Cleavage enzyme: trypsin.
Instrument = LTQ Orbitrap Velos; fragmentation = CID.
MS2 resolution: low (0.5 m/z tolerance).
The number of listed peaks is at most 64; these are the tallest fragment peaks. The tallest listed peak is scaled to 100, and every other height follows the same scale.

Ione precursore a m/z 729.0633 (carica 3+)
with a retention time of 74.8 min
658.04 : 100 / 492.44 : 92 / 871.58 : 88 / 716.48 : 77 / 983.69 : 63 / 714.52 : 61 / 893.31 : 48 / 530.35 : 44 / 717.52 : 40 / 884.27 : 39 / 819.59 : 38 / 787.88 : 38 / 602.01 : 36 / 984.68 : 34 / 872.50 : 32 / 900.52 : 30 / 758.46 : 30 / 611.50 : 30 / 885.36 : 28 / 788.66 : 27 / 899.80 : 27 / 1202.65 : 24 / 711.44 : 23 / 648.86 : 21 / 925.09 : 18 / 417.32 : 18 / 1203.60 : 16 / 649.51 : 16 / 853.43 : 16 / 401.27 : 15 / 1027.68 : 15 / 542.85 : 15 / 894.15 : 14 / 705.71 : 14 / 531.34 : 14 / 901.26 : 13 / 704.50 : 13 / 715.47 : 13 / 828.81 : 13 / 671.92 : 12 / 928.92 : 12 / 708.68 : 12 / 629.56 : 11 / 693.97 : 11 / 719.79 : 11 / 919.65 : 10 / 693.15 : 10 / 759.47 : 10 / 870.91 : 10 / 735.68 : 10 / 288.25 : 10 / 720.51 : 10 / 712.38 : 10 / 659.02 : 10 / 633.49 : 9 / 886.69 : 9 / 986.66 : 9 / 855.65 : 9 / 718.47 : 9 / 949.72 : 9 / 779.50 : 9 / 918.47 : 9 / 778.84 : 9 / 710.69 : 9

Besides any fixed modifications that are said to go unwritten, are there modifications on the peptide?
Negative.

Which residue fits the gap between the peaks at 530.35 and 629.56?
The match is valine (V): gap 99.21, residue mass 99.07.

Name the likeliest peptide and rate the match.
* LSEAPIFIDDTPGISVLELR (99%)

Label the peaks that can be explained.
  288.25 y2
  417.32 y3
  530.35 y4
  629.56 y5
  716.48 y6
  886.69 y8
  983.69 y9
  492.44 y9++
  658.04 y12++
  714.52 y13++
  787.88 y14++
  893.31 y16++
  401.27 b4
  611.50 b6
  758.46 b7
  871.58 b8
  986.66 b9
  1202.65 b11
  602.01 b11++
  735.68 b14++
  828.81 b16++
  949.72 b18++
  819.59 b16-H2O++
  531.34 y4 isotope
  717.52 y6 isotope
  759.47 b7 isotope
  872.50 b8 isotope
  984.68 y9 isotope
  1203.60 b11 isotope

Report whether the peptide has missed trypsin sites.
There are none.

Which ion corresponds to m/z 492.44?
Identity of m/z 492.44: y9++ - the last 9 residues (PGISVLELR), charge 2+.